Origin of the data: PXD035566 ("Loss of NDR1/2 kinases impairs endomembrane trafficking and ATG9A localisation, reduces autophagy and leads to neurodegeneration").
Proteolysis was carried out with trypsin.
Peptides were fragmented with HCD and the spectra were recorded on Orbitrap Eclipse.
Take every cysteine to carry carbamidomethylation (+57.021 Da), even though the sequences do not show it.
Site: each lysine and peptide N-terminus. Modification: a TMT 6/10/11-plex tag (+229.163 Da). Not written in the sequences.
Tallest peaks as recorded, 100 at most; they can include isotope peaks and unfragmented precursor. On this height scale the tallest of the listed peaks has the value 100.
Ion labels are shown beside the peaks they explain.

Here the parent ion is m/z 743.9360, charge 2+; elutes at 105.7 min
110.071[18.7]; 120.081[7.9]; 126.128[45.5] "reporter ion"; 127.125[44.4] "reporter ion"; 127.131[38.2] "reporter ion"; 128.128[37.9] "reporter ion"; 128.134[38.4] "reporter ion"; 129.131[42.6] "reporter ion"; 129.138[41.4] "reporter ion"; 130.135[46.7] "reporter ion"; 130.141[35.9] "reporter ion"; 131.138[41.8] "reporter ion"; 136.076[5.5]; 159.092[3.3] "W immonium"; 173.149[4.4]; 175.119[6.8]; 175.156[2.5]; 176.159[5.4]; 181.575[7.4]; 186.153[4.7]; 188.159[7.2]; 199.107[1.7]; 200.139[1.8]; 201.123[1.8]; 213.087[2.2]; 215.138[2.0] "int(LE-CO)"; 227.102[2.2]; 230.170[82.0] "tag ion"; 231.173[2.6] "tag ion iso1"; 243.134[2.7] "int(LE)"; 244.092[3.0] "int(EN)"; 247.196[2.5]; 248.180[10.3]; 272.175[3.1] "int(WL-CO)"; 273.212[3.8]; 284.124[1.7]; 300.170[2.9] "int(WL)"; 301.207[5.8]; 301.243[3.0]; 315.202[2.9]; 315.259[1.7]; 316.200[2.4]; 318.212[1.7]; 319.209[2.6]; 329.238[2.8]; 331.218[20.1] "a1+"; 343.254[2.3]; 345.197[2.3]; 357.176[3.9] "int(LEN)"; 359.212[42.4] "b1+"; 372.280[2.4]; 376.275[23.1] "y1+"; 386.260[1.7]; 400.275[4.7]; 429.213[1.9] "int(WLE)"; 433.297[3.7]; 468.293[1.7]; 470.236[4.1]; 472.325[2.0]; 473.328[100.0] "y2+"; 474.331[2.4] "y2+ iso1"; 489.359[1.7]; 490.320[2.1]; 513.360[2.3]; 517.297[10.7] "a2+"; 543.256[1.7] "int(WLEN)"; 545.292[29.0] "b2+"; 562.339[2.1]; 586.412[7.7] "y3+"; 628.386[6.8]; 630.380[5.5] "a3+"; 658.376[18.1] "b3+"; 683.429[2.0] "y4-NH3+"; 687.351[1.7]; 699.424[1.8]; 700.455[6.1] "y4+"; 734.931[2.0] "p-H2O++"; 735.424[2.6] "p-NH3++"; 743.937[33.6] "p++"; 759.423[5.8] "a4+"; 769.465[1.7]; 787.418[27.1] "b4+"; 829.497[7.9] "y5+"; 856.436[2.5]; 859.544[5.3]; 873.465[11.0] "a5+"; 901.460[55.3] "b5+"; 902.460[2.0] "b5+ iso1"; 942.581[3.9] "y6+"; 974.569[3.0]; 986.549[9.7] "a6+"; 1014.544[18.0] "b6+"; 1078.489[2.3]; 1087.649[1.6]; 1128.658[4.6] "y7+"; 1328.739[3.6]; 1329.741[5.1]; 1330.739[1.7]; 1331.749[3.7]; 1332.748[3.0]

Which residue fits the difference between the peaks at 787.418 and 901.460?
Between the peaks lies a gap of 114.042, matching asparagine (N), for which the residue mass is 114.043.

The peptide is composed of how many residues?
The peptide has 8 residues.

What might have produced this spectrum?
{"EWLENIPK": "99%"}

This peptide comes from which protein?
SLIT and NTRK-like protein 1 (Slitrk1, Q810C1), residues 225 to 232.